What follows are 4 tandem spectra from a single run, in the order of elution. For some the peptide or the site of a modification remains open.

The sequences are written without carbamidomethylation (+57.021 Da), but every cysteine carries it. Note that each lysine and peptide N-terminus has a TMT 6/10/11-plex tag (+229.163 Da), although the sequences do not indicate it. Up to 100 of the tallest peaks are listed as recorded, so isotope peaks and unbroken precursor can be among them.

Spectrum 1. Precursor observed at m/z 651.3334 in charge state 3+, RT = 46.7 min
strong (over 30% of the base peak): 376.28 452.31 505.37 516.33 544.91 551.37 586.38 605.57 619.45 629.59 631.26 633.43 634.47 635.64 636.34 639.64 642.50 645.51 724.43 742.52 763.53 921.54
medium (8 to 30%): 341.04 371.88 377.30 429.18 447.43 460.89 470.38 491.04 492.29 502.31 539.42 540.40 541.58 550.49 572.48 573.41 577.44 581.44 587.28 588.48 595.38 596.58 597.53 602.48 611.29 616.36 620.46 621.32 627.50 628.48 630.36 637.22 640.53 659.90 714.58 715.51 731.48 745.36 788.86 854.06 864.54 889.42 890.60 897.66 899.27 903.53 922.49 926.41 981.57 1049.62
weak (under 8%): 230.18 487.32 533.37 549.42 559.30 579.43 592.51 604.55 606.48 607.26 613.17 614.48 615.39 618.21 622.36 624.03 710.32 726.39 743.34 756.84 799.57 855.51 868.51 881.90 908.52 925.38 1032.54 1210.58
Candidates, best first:
1. YVLHCQ(+0.98)GTEEEK - 70%
2. none of these - 30%
Precursor neutral mass: 1950.978 Da
Labelled peaks: 376.28 y(1), 505.37 y(2), 634.47 y(3), 763.53 y(4), 864.54 y(5), 921.54 y(6), 1210.58 y(8), 492.29 b(2), 742.52 b(4), 371.88 b(4)^2+, 516.33 b(6)^2+, 544.91 b(7)^2+, 595.38 b(8)^2+, 659.90 b(9)^2+, 724.43 b(10)^2+, 788.86 b(11)^2+, 903.53 y(6)-H2O, 1032.54 y(7)-H2O, 586.38 b(8)-H2O^2+, 715.51 b(10)-H2O^2+, 577.44 a(3), 605.57 b(3) or y(8)^2+, 645.51 prec-H2O^3+, 377.30 y(1) M+1, 743.34 b(4) M+1, 922.49 y(6) M+1

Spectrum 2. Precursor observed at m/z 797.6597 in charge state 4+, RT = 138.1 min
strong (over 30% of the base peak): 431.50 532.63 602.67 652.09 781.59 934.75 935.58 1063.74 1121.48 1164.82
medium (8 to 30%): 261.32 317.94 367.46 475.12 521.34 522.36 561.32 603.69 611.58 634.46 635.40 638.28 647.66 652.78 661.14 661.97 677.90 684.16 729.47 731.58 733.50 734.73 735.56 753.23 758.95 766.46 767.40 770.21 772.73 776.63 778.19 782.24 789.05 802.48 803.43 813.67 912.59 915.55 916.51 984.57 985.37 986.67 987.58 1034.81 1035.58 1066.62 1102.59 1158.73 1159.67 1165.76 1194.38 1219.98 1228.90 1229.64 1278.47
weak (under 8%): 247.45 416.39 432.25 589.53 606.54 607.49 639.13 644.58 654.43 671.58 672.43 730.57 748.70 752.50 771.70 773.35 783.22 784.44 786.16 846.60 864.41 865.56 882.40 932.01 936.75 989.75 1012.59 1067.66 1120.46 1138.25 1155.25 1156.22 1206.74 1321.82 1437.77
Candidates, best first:
1. GPHLVQSDGTVPFWAHAGN(+0.98)AIPSSDQIR - 85%
2. GPHLVQ(+0.98)SDGTVPFWAHAGNAIPSSDQIR - 5%
Precursor neutral mass: 3186.610 Da
Labelled peaks, taking the likeliest candidate: 416.39 y(3), 802.48 y(7), 915.55 y(8), 986.67 y(9), 1158.73 y(11), 1229.64 y(12), 1437.77 y(14), 934.75 y(17)^2+, 1034.81 y(19)^2+, 776.63 y(22)^3+, 521.34 b(3), 261.32 b(3)^2+, 634.46 b(4), 317.94 b(4)^2+, 733.50 b(5), 367.46 b(5)^2+, 431.50 b(6)^2+, 475.12 b(7)^2+, 532.63 b(8)^2+, 611.58 b(10)^2+, 661.14 b(11)^2+, 1155.25 y(22)-H2O^2+, 1102.59 b(9)-H2O, 522.36 b(3) M+1, 635.40 b(4) M+1, 987.58 y(9) M+1

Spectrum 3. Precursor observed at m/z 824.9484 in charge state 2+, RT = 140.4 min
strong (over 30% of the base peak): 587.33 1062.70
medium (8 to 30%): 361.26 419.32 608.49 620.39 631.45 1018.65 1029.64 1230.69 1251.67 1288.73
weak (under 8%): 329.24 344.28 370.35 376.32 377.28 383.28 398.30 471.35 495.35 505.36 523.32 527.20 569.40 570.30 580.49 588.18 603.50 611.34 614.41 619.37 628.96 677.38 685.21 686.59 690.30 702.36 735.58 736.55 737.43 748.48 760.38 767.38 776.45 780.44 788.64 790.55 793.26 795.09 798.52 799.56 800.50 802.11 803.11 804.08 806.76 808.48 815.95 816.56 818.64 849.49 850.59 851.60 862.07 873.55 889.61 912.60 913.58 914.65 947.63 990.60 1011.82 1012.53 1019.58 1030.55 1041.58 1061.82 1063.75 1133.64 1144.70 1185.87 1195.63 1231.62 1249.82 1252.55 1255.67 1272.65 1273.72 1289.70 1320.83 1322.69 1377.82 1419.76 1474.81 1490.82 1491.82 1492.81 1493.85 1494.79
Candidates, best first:
1. PAPIPIEDPEWR - 99%
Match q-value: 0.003 | Precursor neutral mass: 1647.882 Da
Labelled peaks: 361.26 y(2), 587.33 y(4), 702.36 y(5), 1041.58 y(8), 1251.67 y(10), 398.30 b(2), 608.49 b(4), 947.63 b(7), 1062.70 b(8), 1288.73 b(10), 1474.81 b(11), 570.30 y(4)-NH3, 800.50 b(6)-H2O, 370.35 a(2), 580.49 a(4), 815.95 prec-H2O^2+, 588.18 y(4) M+1, 1063.75 b(8) M+1, 1252.55 y(10) M+1, 1289.70 b(10) M+1

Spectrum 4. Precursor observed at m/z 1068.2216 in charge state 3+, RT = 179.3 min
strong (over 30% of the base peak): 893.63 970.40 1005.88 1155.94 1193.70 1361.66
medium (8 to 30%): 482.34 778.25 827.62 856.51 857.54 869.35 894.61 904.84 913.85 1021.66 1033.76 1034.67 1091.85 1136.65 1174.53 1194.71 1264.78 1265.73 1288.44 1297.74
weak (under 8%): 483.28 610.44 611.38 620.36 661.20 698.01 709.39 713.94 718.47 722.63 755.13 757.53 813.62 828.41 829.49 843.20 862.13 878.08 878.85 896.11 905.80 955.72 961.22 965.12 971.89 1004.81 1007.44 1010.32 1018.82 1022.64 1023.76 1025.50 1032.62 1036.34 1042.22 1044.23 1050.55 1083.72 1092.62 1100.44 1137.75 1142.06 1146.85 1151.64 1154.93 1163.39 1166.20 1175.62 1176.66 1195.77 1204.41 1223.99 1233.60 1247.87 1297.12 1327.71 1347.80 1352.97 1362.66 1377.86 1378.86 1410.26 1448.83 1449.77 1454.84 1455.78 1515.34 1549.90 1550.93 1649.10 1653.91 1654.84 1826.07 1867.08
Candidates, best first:
1. FGGEHVPNS(+27.99)PFQVTALAGDQPSVQPPLR - 55%
2. none of these - 45%
Precursor neutral mass: 3201.643 Da
Labelled peaks: 482.34 y(4), 610.44 y(5), 893.63 y(8), 1021.66 y(9), 1136.65 y(10), 1193.70 y(11), 1264.78 y(12), 1377.86 y(13), 1448.83 y(14), 1549.90 y(15), 1649.10 y(16), 1174.53 y(22)^2+, 1223.99 y(23)^2+, 620.36 b(4), 757.53 b(5), 856.51 b(6), 778.25 b(12)^2+, 827.62 b(13)^2+, 878.08 b(14)^2+, 913.85 b(15)^2+, 970.40 b(16)^2+, 1005.88 b(17)^2+, 1091.85 b(19)^2+, 1155.94 b(20)^2+, 1247.87 b(22)^2+, 1297.12 b(23)^2+, 1361.66 b(24)^2+, 1347.80 y(25)-H2O^2+, 1050.55 b(8)-NH3, 961.22 b(16)-H2O^2+, 1288.44 b(23)-H2O^2+, 869.35 b(14)-H2O^2+ or b(14)-NH3^2+, 904.84 y(25)^3+ or b(15)-H2O^2+, 483.28 y(4) M+1, 611.38 y(5) M+1, 857.54 b(6) M+1, 894.61 y(8) M+1, 1022.64 y(9) M+1, 1137.75 y(10) M+1, 1194.71 y(11) M+1, 1265.73 y(12) M+1, 1378.86 y(13) M+1, 1449.77 y(14) M+1, 1550.93 y(15) M+1

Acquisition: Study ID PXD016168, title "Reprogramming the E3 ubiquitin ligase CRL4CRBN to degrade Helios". Sample: Homo sapiens. Sample conditions: run type: fraction series; strain: Jurkat; material: cells; health: T-cell acute lymphoblastic leukemia cell line; time: 4 hours; tmt channels: vehicle (DMSO) x3, ALV1 1 µM, ALV2 1 µM; fraction: 21. The sample was digested using trypsin. Tandem mass spectra were obtained on Orbitrap Fusion Lumos by means of CID fragmentation. Expect fragment mass errors of up to 0.5 m/z.